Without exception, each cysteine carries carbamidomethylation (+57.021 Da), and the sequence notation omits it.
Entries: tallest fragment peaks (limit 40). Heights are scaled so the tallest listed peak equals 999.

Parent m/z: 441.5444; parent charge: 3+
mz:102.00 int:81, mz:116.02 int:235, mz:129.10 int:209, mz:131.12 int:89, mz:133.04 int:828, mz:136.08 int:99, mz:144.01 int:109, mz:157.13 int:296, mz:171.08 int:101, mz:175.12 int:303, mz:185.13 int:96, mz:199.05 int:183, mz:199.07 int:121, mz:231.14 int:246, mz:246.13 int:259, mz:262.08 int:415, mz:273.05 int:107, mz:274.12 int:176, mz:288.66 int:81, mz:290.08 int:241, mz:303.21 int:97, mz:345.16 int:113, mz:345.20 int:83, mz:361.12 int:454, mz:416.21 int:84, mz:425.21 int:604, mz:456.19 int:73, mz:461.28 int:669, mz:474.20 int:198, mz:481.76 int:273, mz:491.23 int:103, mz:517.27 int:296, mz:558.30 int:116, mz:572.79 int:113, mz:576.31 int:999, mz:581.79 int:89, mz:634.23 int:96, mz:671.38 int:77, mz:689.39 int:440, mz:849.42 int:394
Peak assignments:
ion	m/z
y1 +R	175.12
y2 +K	303.21
y4 +GT	461.28
y4(2+)	231.14
y5 +D	576.31
y5(2+)	288.66
y6 +I	689.39
y6(2+)	345.20
y7 +C	849.42
y7(2+)	425.21
y8(2+) +L	481.76
y9(2+) +A	517.27
y10(2+) +E	581.79
b2 +CE	290.08
b3 +A	361.12
b4 +L	474.20
b5 +C	634.23
y5-18	558.30
y6-18	671.38
y7-18(2+)	416.21
y10-18(2+)	572.79
b4-18	456.19
a1	133.04
a2	262.08
AL-28 internal	157.13
AL internal	185.13
LC-28 internal	246.13
LC internal	274.12
ALC internal	345.16
Ranking:
- CEALCIDGTKR (very strong)
Chemical formula: C52H91N17O19S2
Calculated mass: 1321.6119 Da
Precursor mass error: -0.4 ppm
Intensity explained: 85%
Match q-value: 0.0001
Order not fixed by the main ion series: G8-T9

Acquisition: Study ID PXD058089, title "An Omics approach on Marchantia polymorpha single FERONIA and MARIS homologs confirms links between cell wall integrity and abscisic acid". Sample origin: Marchantia polymorpha. The sample: run type: fraction series; material: thallus with rhizoids; pooled conditions: Tak-1, Tak-2, Mpfer-1, Mpmri-1; extract: strong cation exchange fractionation; fraction: SCX fraction 7. Proteins were subjected to digestion with trypsin. Fragmentation was carried out by HCD, with Q Exactive Plus as the instrument.